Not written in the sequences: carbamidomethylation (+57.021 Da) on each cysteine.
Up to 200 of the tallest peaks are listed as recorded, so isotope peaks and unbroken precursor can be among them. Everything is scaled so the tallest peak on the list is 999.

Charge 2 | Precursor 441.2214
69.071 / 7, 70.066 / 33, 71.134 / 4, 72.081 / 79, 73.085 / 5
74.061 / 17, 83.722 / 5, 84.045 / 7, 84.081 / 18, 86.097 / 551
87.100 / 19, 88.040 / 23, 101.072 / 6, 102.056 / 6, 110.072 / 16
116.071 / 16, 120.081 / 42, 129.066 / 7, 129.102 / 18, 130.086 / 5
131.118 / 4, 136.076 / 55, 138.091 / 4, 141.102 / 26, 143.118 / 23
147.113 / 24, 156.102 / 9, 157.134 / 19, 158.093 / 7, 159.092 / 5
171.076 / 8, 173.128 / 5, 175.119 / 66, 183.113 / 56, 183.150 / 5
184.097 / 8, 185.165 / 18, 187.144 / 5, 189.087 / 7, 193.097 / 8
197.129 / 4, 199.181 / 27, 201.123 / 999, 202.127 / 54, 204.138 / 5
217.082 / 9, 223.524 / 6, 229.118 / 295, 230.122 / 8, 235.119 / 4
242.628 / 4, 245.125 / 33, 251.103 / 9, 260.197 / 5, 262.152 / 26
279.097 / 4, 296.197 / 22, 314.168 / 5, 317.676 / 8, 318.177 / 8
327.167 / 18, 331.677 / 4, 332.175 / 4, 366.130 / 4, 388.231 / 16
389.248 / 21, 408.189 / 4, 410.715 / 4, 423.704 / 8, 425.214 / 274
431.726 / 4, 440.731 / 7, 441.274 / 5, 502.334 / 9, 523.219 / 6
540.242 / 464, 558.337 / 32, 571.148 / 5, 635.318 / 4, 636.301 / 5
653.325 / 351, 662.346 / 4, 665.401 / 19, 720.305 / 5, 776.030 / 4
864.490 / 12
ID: DLIDYSR (confidence 0.99)
Modifications: none; Calculated mass: 880.4290 Da; Precursor mass error: -0.9 ppm; Intensity explained: 81%; Cleavages seen: 5 of 6; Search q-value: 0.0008; Stretches of unproven order: D1-L2
Peak labels: 201.123 [a2], 86.097 [imm. L/I], 540.242 [y4], 653.325 [y5], 229.118 [b2], 425.214 [y3], 175.119 [y1], 136.076 [imm. Y], 202.127 [a2 13C], 245.125 [y2-NH3], 262.152 [y2], 88.040 [a1], 87.100 [imm. L/I 13C], 327.167 [y5(2+)], 251.103 [int(YS)], 230.122 [b2 13C], 158.093 [y1-NH3], 523.219 [y4-NH3], 636.301 [y5-NH3], 279.097 [int(DY)], 408.189 [y3-NH3], 635.318 [y5-H2O], 366.130 [int(DYS)]

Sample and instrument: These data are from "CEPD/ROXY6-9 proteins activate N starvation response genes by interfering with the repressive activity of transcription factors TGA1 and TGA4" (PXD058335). Sample: Arabidopsis thaliana. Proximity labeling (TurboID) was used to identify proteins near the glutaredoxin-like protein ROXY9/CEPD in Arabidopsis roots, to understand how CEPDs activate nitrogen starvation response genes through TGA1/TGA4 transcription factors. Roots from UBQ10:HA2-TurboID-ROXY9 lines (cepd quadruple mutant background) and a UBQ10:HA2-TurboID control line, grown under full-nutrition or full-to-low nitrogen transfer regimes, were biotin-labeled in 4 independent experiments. Recorded for this sample: strain: Col-0; material: root; treatment: biotin 150 µM, 1 h; extract: streptavidin pull-down of biotinylated proteins. The proteins underwent trypsin digestion. Which instrument? Q Exactive HF. Where isotope peaks gave a fragment's charge, it was converted to its singly charged m/z.